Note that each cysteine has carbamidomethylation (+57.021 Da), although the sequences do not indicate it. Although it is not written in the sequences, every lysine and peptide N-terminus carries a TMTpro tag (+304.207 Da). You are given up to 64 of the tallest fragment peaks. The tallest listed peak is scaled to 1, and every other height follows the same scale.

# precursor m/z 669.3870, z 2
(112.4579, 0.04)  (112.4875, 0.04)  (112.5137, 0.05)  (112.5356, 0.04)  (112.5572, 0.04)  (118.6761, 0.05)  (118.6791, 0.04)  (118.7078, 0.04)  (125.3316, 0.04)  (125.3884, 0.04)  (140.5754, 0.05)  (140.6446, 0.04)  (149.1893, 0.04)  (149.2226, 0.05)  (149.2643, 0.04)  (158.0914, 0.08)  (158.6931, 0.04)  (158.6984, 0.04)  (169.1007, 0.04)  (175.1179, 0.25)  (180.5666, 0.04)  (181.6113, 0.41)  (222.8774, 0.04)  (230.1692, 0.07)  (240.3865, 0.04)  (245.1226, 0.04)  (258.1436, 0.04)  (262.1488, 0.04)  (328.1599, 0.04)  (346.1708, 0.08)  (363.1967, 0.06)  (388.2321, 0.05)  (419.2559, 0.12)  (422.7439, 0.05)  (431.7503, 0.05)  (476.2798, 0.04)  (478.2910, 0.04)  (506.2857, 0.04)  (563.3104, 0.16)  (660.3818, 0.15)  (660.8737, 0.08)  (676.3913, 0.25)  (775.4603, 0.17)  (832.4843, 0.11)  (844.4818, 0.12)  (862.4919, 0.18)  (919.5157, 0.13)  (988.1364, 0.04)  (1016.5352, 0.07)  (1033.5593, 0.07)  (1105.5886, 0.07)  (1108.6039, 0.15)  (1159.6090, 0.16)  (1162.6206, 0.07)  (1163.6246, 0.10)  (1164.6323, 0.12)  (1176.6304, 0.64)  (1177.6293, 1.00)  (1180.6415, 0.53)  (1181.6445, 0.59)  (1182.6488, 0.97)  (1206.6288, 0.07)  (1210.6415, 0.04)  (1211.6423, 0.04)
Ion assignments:
- y1, 175.1179
- y2, 262.1488
- y3, 363.1967
- y4, 476.2798
- y7^2+, 388.2321
- y8, 832.4843
- y9, 919.5157
- b1, 419.2559
- b2, 506.2857
- b3, 563.3104
- b4, 676.3913
- b5, 775.4603
- b6, 862.4919
- y1-17, 158.0914
- y2-17, 245.1226
- y3-17, 346.1708
- b6-18, 844.4818
- a2, 478.2910
- precursor-18^2+, 660.3818
- precursor-17^2+, 660.8737
- internal SGL, 258.1436
Peptide: NSGLVSITSR
Probability correct: 99%
Next best: none close
PTMs: only the fixed ones
Formula: C50[13C]7H101N15[15N]2O19
Calculated mass: 1336.7635 Da
Explained intensity: 27%
Cleavages seen: 9 of 9
From protein: Nuclear pore complex protein Nup133 (NUP133, Q8WUM0)
Protein positions: 467-476

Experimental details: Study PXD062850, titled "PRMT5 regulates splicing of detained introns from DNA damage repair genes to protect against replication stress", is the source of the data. The sample was taken from Homo sapiens. Sample conditions: material: Merkel cell carcinoma cells. Protease: trypsin. The instrument was Orbitrap Eclipse, and the fragmentation method was HCD.